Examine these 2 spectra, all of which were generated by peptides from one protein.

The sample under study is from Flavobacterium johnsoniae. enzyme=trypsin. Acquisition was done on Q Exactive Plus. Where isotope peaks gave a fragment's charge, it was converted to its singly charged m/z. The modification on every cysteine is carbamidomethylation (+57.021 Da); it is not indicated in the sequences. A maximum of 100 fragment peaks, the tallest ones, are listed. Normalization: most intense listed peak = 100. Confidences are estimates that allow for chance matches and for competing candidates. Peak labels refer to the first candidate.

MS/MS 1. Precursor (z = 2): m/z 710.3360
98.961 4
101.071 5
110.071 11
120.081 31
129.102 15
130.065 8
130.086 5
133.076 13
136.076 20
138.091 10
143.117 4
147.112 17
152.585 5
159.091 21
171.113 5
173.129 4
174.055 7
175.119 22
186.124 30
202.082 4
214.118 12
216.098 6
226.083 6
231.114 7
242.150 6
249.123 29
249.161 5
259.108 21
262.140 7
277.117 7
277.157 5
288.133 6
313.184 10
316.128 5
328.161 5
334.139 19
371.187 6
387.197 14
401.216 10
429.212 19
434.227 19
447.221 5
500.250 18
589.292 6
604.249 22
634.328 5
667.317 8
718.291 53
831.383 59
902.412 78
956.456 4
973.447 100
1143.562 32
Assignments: y1 +R at 175.12, y3 +PD at 387.20, y5 +GC at 604.25, y6 +N at 718.29, y7 +L at 831.38, y8 +A at 902.41, y9 +A at 973.45, y11 +GL at 1143.56, b2 +EF at 277.12, b3 +G at 334.14, b4 +L at 447.22, b6 +AA at 589.29, b2-H2O at 259.11, b3-H2O at 316.13, b4-H2O at 429.21, b5-H2O at 500.25, a2 at 249.12, int GL-CO at 143.12, int GL at 171.11, int GLA at 242.15, int GLAA at 313.18, imm(F) at 120.08
Interpretation: EFGLAALNGCPDR
ID confidence: 0.99

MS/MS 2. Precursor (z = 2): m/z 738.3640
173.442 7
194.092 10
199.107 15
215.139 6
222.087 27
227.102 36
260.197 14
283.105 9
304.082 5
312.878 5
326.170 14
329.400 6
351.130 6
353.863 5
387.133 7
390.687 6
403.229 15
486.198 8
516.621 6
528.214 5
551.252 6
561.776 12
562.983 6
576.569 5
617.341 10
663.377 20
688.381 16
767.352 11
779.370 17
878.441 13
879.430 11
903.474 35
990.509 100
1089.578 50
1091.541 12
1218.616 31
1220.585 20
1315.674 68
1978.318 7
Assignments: y2 +LK at 260.20, y5 +LED at 617.34, y6 +A at 688.38, y8 +SQ at 903.47, y9 +S at 990.51, y10 +V at 1089.58, y11 +E at 1218.62, y12 +P at 1315.67, b3 +CPE at 387.13, b4 +V at 486.20, int PE-CO at 199.11, int PE at 227.10, int PEV at 326.17
Interpretation: CPEVSSQALEDLK
ID confidence: 0.90

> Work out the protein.
Thrombospondin type 3 repeat-containing protein (SAMN05444388_109118, A0A1M5S404).

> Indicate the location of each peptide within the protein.
EFGLAALNGCPDR (263-275), CPEVSSQALEDLK (355-367).

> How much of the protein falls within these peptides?
Coverage by residue: 26 of 487 (5%).